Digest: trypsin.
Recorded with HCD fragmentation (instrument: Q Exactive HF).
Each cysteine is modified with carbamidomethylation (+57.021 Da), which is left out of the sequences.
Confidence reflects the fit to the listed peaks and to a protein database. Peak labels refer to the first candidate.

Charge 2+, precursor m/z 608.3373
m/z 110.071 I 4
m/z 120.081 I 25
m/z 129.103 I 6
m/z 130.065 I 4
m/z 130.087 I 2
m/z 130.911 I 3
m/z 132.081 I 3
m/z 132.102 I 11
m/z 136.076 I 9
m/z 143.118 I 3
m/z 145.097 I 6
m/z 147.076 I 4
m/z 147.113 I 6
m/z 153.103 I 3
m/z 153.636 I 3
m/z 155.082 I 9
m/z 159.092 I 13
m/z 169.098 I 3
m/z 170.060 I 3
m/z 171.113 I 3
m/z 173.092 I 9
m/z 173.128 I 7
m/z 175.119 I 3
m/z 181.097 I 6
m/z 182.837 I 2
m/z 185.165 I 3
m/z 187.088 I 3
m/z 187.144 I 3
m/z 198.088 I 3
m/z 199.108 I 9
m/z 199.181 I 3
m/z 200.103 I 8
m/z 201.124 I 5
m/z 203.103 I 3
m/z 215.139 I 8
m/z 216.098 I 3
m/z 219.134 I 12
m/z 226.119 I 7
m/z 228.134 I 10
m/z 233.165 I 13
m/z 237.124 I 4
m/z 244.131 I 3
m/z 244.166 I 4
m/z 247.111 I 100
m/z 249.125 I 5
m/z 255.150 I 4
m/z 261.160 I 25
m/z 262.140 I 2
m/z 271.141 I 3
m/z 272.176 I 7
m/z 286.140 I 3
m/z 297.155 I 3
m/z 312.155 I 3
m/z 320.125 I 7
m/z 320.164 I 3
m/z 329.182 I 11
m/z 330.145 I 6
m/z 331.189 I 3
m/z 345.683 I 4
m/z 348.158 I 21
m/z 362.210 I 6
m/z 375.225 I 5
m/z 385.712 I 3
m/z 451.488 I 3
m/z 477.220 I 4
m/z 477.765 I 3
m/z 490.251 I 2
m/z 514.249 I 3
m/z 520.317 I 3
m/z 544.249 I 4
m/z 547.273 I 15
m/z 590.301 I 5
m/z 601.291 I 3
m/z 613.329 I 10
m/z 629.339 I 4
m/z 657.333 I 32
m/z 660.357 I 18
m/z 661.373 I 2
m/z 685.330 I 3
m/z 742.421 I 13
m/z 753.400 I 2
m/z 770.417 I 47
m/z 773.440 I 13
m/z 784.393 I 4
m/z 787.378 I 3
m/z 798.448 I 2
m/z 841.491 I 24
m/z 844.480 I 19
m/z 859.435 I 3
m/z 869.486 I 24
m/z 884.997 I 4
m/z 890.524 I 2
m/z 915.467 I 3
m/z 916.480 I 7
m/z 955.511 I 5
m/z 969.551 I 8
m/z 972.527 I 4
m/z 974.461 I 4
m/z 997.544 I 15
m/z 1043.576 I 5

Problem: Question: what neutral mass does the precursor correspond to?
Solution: 1214.660 Da. Working: subtract the proton mass 1.00728 from the m/z, then multiply by 2.

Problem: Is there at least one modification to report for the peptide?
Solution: None.

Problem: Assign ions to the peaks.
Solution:
* 147.113 = y1 +K
* 262.140 = y2 +D
* 375.225 = y3 +L
* 490.251 = y4 +D
* 547.273 = y5 +G
* 660.357 = y6 +L
* 773.440 = y7 +I
* 844.480 = y8 +A
* 1043.576 = y10 +AQ
* 173.092 = b2 +AT
* 244.131 = b3 +A
* 129.103 = y1-H2O
* 130.087 = y1-NH3
* 955.511 = y9-NH3
* 477.765 = y9-H2O++
* 155.082 = b2-H2O
* 226.119 = b3-H2O
* 145.097 = a2

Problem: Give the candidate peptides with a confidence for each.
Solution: ATAQAILGDLDK
ID confidence: 90%

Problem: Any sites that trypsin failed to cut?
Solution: There are none.

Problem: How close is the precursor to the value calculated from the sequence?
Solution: Error +7.7 ppm vs. calculated m/z 608.3326.

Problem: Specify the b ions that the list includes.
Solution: b2 and b3.

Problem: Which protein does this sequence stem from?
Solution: Coatomer subunit epsilon (SEC28, P40509), residues 93 to 104.